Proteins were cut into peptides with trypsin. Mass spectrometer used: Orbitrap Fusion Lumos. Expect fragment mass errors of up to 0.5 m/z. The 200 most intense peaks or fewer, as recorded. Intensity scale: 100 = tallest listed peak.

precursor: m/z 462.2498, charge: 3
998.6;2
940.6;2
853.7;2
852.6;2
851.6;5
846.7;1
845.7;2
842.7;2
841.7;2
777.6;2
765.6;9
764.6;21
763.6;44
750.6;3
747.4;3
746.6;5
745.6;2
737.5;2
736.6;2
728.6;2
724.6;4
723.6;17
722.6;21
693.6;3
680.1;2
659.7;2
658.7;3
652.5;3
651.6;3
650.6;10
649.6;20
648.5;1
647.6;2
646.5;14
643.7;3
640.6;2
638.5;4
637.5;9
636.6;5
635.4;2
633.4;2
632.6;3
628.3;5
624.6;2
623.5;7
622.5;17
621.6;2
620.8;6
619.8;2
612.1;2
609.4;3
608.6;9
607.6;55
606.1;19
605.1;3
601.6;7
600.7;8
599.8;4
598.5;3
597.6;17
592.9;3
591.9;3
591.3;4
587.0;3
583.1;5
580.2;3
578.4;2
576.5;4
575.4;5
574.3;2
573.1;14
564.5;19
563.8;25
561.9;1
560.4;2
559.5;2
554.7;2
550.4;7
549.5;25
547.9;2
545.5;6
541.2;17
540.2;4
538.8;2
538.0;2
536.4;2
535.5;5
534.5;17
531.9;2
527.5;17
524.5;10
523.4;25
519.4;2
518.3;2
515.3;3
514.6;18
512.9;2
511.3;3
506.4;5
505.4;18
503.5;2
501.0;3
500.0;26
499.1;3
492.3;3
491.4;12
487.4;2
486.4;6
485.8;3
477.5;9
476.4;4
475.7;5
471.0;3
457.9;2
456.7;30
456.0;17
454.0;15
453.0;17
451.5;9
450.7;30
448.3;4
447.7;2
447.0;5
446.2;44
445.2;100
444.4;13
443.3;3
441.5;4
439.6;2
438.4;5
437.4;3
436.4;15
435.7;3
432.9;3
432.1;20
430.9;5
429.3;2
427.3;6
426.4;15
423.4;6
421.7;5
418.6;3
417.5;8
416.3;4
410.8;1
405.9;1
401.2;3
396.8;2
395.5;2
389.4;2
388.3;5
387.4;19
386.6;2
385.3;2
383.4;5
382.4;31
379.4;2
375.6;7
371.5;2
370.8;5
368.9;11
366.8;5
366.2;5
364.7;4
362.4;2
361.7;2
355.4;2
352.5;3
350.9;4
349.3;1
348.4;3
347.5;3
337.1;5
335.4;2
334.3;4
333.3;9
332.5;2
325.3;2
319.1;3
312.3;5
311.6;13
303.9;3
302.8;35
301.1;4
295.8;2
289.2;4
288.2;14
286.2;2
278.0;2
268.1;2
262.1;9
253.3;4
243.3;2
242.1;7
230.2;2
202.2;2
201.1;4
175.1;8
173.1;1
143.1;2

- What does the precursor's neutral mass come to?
  Using (m/z − 1.00728) × 3, the mass is 1383.728 Da.

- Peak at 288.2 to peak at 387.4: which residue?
  The difference is 99.2, which corresponds to valine (V), residue mass 99.1.

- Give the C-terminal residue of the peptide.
  Arginine, R.

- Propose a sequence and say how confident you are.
  1) HGAAVSVNDFVIR | 99%

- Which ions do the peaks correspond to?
  y1+ (175.1), b6++ (262.1), y2+ (288.2), b7-H2O++ (302.8), b8++ (368.9), y6++ (382.4), y3+ (387.4), y3+ iso1 (388.3), b9++ (426.4), y7++ (432.1), b5+ (436.4), b5+ iso1 (437.4), p-H2O+++ (456.7), b10++ (500.0), b6-H2O+ (505.4), b6-H2O+ iso1 (506.4), b6+ (523.4), b6+ iso1 (524.5), y4+ (534.5), y4+ iso1 (535.5), b11++ (549.5), b12++ (606.1), b7+ (622.5), b7+ iso1 (623.5), y5+ (649.6), y5+ iso1 (650.6), b8+ (736.6), y6+ (763.6), y6+ iso1 (764.6), b9+ (851.6), b9+ iso1 (852.6)